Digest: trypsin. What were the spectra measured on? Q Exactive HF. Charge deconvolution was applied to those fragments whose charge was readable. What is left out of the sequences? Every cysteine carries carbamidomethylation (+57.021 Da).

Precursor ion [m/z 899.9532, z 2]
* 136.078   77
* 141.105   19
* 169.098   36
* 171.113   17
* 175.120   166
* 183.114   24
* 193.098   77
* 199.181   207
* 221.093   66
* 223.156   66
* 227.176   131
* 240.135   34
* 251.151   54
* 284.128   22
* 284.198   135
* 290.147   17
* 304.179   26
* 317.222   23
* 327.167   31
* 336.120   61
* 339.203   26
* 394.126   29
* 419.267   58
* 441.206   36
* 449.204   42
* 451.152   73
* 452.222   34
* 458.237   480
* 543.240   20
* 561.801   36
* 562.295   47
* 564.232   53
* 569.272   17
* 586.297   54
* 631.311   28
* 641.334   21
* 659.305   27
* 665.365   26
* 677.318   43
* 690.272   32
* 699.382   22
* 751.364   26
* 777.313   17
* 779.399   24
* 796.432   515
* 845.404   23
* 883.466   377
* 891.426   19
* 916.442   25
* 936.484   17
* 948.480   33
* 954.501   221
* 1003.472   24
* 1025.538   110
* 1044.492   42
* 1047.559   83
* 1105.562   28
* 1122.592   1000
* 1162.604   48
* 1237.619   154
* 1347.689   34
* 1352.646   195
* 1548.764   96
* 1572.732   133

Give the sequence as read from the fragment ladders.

Precursor: m/z 899.9532; charge: 2+; neutral mass: 1797.892 Da.

y series (read from the C-terminus; start 19.018, water plus a proton):
y1 175.120: +156.102 = R
y2 290.147: +115.027 = D
y4 458.237: +168.090 = possibly A + P (order not shown)
y5 586.297: +128.060 = Q
y6 699.382: +113.085 = L/I
y7 796.432: +97.050 = P
y8 883.466: +87.034 = S
y9 954.501: +71.035 = A
y10 1025.538: +71.037 = A
y11 1122.592: +97.054 = P
y12 1237.619: +115.027 = D
y13 1352.646: +115.027 = D
y15 1572.732: +220.086 = possibly G + Y (order not shown)
The last y ion falls 226.17 short of MH+, which corresponds to possibly L/I + L/I

The b series is read from the N-terminus and starts from a proton (1.007):
b2 227.176: +226.169 = possibly L/I + L/I
b3 284.198: +57.022 = G
b ion 677.318: +393.120 = a gap (residues unknown)
b ion 845.404: +168.086 = possibly A + P (order not shown)
b ion 916.442: +71.038 = A
b ion 1003.472: +87.030 = S

Joining the ladders at b 284.198 and y 1352.646: 163.06 = Y

These singly charged ions give only part of the sequence: [gap 226.169]GYDDPAASPLQ[gap 168.090]DR. Any L could be I.

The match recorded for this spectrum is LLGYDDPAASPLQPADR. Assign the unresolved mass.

LL accounts for the 226.169 gap (calc. 226.168).
PA accounts for the 168.090 gap (calc. 168.090).
The peptide's calculated mass is 1797.890 Da.

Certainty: 0.99
Fragment ions: {"1122.592": "y11+", "796.432": "y7+", "458.237": "y4+", "883.466": "y8+", "954.501": "y9+", "199.181": "a2+", "1352.646": "y13+", "175.120": "y1+", "1237.619": "y12+", "284.198": "b3+", "1572.732": "y15+", "227.176": "b2+", "1025.538": "y10+", "193.098": "internal-GY-CO", "136.078": "Y immonium", "221.093": "internal-GY", "336.120": "internal-GYD", "586.297": "y5+", "677.318": "b6+", "449.204": "internal-LGYD", "169.098": "internal-PA", "561.801": "y11++", "441.206": "y4-NH3+", "240.135": "internal-PAA", "327.167": "internal-PAAS", "394.126": "internal-YDD", "1105.562": "y11-NH3+", "659.305": "b6-H2O+", "339.203": "internal-PLQ", "916.442": "b9+", "1003.472": "b10+", "845.404": "b8+", "699.382": "y6+", "936.484": "y9-H2O+", "290.147": "y2+", "569.272": "y5-NH3+", "171.113": "internal-LG"}